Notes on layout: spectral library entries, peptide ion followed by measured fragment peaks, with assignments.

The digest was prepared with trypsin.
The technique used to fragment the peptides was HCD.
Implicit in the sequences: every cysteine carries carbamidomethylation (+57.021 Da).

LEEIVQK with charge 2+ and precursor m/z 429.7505
m/z=147.112, abundance=14, ion=y1
m/z=185.165, abundance=2, ion=int. IV-CO
m/z=197.129, abundance=9
m/z=201.123, abundance=2
m/z=202.082, abundance=2
m/z=208.952, abundance=2
m/z=211.107, abundance=3
m/z=213.159, abundance=2, ion=int. IV
m/z=215.118, abundance=3
m/z=215.139, abundance=100, ion=a2
m/z=228.134, abundance=16, ion=int. VQ
m/z=239.150, abundance=6
m/z=240.133, abundance=11
m/z=241.082, abundance=3, ion=int. EE-H2O
m/z=243.134, abundance=56, ion=b2
m/z=244.164, abundance=2, ion=y4++
m/z=257.160, abundance=28, ion=y2-H2O
m/z=258.144, abundance=39, ion=y2-NH3
m/z=258.167, abundance=2
m/z=259.092, abundance=18, ion=int. EE
m/z=275.171, abundance=39, ion=y2
m/z=324.193, abundance=7, ion=int. EIV-H2O
m/z=326.169, abundance=2
m/z=339.203, abundance=7
m/z=341.218, abundance=3, ion=int. IVQ
m/z=342.204, abundance=8, ion=int. EIV
m/z=354.164, abundance=8, ion=b3-H2O
m/z=359.029, abundance=6
m/z=372.176, abundance=27, ion=b3
m/z=374.239, abundance=40, ion=y3
m/z=374.282, abundance=2
m/z=453.235, abundance=3
m/z=471.245, abundance=7, ion=int. EEIV
m/z=487.324, abundance=17, ion=y4
m/z=598.357, abundance=17, ion=y5-H2O
m/z=599.352, abundance=7
m/z=616.366, abundance=64, ion=y5
m/z=727.398, abundance=9, ion=y6-H2O
m/z=729.387, abundance=3
m/z=745.408, abundance=57, ion=y6
Confidence in the match: firm, 99%

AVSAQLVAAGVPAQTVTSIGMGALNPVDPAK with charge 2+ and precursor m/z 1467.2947
m/z=287.135, abundance=6, ion=int. SAQ
m/z=315.203, abundance=17, ion=y3
m/z=382.209, abundance=6
m/z=400.218, abundance=10, ion=int. SAQL
m/z=412.257, abundance=6, ion=int. AQLV
m/z=457.242, abundance=7, ion=b5
m/z=471.256, abundance=7
m/z=481.278, abundance=6
m/z=499.288, abundance=9
m/z=552.312, abundance=13, ion=b6-H2O
m/z=570.325, abundance=30, ion=b6
m/z=624.370, abundance=8
m/z=626.352, abundance=23, ion=y6
m/z=641.357, abundance=16
m/z=669.393, abundance=18, ion=b7
m/z=698.384, abundance=9
m/z=712.401, abundance=11
m/z=740.418, abundance=15
m/z=769.424, abundance=8
m/z=780.428, abundance=9
m/z=797.451, abundance=9
m/z=811.466, abundance=9, ion=b9
m/z=853.481, abundance=7, ion=y8
m/z=868.486, abundance=31, ion=b10
m/z=967.553, abundance=9, ion=b11
m/z=981.537, abundance=11, ion=y10
m/z=1169.598, abundance=24, ion=y12
m/z=1282.698, abundance=6, ion=y13
m/z=1341.675, abundance=8
m/z=1369.712, abundance=6, ion=y14
m/z=1470.755, abundance=10, ion=y15
m/z=1652.828, abundance=15
m/z=1967.049, abundance=75, ion=y20
m/z=1968.029, abundance=100
m/z=1969.984, abundance=13
m/z=2123.119, abundance=14, ion=y22
m/z=2125.085, abundance=13
m/z=2194.136, abundance=7, ion=y23
m/z=2266.225, abundance=13
m/z=2267.184, abundance=6
Confidence in the match: firm, 99%

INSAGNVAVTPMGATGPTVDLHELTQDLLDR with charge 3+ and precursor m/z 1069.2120
m/z=175.119, abundance=29, ion=y1
m/z=228.134, abundance=15, ion=b2
m/z=297.156, abundance=15, ion=b3-H2O
m/z=315.166, abundance=13, ion=b3
m/z=330.140, abundance=12, ion=int. NSAG
m/z=429.209, abundance=11
m/z=440.196, abundance=10
m/z=458.210, abundance=10, ion=int. PMGAT
m/z=516.316, abundance=30, ion=y4
m/z=523.214, abundance=12
m/z=526.222, abundance=12
m/z=540.240, abundance=19, ion=b6-NH3
m/z=543.251, abundance=14
m/z=597.262, abundance=10
m/z=611.316, abundance=14, ion=y10-H2O++
m/z=622.284, abundance=11
m/z=639.310, abundance=24, ion=b7-NH3
m/z=656.336, abundance=20, ion=b7
m/z=693.320, abundance=10
m/z=710.348, abundance=17, ion=b8-NH3
m/z=860.448, abundance=20, ion=y7
m/z=911.471, abundance=20, ion=y16++
m/z=961.992, abundance=19, ion=y17++
m/z=973.533, abundance=20, ion=y8
m/z=1026.027, abundance=20, ion=y19++
m/z=1102.570, abundance=23, ion=y9
m/z=1131.067, abundance=14, ion=y21-H2O++
m/z=1140.071, abundance=100, ion=y21++
m/z=1181.598, abundance=11, ion=y22-H2O++
m/z=1190.598, abundance=46, ion=y22++
m/z=1217.657, abundance=13
m/z=1239.637, abundance=30, ion=y10
m/z=1240.634, abundance=44, ion=y10 M+1
m/z=1275.661, abundance=30, ion=y24++
m/z=1352.716, abundance=29, ion=y11
m/z=1467.740, abundance=34, ion=y12
m/z=1764.910, abundance=24, ion=y15
m/z=1821.937, abundance=30, ion=y16
m/z=1922.996, abundance=21, ion=y17
m/z=2052.058, abundance=12
Confidence in the match: firm, 99%

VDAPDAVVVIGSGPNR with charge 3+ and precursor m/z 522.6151
m/z=147.112, abundance=11
m/z=167.055, abundance=4
m/z=169.097, abundance=5, ion=int. AP
m/z=175.119, abundance=11, ion=y1
m/z=185.165, abundance=30, ion=int. VI-CO
m/z=187.107, abundance=11, ion=a2
m/z=199.144, abundance=4, ion=int. VV
m/z=213.086, abundance=9, ion=int. PD
m/z=213.159, abundance=14, ion=int. VI
m/z=215.102, abundance=15, ion=b2
m/z=260.196, abundance=9
m/z=284.124, abundance=20, ion=int. DAP
m/z=286.138, abundance=4, ion=b3
m/z=299.062, abundance=14
m/z=300.063, abundance=19
m/z=301.058, abundance=26
m/z=355.200, abundance=4, ion=a4
m/z=369.187, abundance=4, ion=y3-NH3
m/z=383.193, abundance=19, ion=b4
m/z=386.214, abundance=10, ion=y3
m/z=426.211, abundance=4, ion=y4-NH3
m/z=443.237, abundance=11, ion=y4
m/z=452.214, abundance=9
m/z=454.229, abundance=4
m/z=470.188, abundance=5
m/z=482.261, abundance=12, ion=int. PDAVV
m/z=530.267, abundance=24, ion=y5
m/z=569.259, abundance=21, ion=b6
m/z=579.277, abundance=4
m/z=587.288, abundance=100, ion=y6
m/z=589.312, abundance=10
m/z=650.324, abundance=4
m/z=668.324, abundance=25, ion=b7
m/z=700.374, abundance=45, ion=y7
m/z=702.387, abundance=4
m/z=718.363, abundance=11
m/z=767.392, abundance=24, ion=b8
m/z=799.439, abundance=20, ion=y8
m/z=831.446, abundance=29
m/z=898.515, abundance=5, ion=y9
Confidence in the match: firm, 99%

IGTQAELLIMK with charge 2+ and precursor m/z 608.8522
m/z=143.117, abundance=10, ion=a2
m/z=147.113, abundance=38, ion=y1
m/z=159.076, abundance=10, ion=int. GT
m/z=171.113, abundance=42, ion=b2
m/z=201.123, abundance=12
m/z=212.103, abundance=18, ion=int. TQ-H2O
m/z=230.113, abundance=21, ion=int. TQ
m/z=239.094, abundance=10
m/z=269.123, abundance=19
m/z=271.176, abundance=15
m/z=272.161, abundance=10, ion=b3
m/z=278.153, abundance=72, ion=y2
m/z=314.171, abundance=25, ion=int. AEL
m/z=356.218, abundance=10, ion=int. ELL
m/z=391.236, abundance=40, ion=y3
m/z=425.202, abundance=15
m/z=427.256, abundance=31, ion=int. AELL
m/z=464.272, abundance=16, ion=y8-H2O++
m/z=464.769, abundance=17, ion=y8-H2O++ M+1
m/z=484.761, abundance=11
m/z=504.322, abundance=31, ion=y4
m/z=535.296, abundance=11
m/z=538.289, abundance=15
m/z=540.339, abundance=11
m/z=543.303, abundance=40, ion=y10-H2O++
m/z=582.290, abundance=16, ion=b6-H2O
m/z=600.303, abundance=11, ion=b6
m/z=617.405, abundance=31, ion=y5
m/z=695.369, abundance=27, ion=b7-H2O
m/z=713.382, abundance=18, ion=b7
m/z=746.446, abundance=39, ion=y6
m/z=808.454, abundance=24, ion=b8-H2O
m/z=817.484, abundance=100, ion=y7
m/z=826.467, abundance=15, ion=b8
m/z=928.514, abundance=31, ion=y8-NH3
m/z=945.543, abundance=30, ion=y8
m/z=1046.590, abundance=14, ion=y9
m/z=1085.603, abundance=10, ion=y10-H2O
m/z=1086.591, abundance=10, ion=y10-NH3
m/z=1103.613, abundance=54, ion=y10
Confidence in the match: firm, 99%